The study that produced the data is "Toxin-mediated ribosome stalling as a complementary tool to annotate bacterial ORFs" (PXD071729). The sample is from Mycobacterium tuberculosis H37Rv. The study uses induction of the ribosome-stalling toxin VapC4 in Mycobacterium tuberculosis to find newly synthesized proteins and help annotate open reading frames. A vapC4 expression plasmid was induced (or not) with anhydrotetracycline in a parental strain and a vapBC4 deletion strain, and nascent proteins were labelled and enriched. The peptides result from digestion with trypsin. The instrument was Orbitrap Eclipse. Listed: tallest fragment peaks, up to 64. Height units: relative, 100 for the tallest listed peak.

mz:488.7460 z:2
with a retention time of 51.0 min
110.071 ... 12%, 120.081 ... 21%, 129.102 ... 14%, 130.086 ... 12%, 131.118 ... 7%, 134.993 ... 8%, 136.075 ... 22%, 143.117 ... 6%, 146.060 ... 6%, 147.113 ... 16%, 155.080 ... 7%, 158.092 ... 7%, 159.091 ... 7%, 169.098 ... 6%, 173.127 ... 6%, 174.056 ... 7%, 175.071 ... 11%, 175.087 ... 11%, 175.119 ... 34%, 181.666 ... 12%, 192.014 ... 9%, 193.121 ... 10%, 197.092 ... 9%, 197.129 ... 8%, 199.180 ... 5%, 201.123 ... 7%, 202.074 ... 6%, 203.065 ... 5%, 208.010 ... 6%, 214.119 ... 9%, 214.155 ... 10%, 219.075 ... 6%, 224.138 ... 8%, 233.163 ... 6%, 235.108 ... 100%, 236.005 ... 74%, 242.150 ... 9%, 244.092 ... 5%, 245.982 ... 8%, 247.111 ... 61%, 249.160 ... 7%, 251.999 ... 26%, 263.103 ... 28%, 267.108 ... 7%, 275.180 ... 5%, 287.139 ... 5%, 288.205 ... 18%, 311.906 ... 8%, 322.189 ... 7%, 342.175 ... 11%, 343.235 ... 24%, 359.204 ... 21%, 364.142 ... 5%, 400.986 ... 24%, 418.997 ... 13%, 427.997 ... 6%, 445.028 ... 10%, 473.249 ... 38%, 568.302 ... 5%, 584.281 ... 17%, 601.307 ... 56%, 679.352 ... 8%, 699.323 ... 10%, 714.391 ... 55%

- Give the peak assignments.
  y1 +R = 175.12 | y3 +PS = 359.20 | y4 +N = 473.25 | y5 +Q = 601.31 | y6 +L = 714.39 | b2 +DF = 263.10 | y1-17 = 158.09 | y3-17 = 342.18 | y5-17 = 584.28 | a2 = 235.11 | imm(F) = 120.08

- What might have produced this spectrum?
  DFLQNPSR [confident]

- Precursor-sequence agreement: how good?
  The mass error is +0.1 ppm, as the calculated m/z is 488.7460.

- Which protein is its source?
  ATP-dependent zinc metalloprotease FtsH (ftsH, P9WQN3), residues 180 to 187.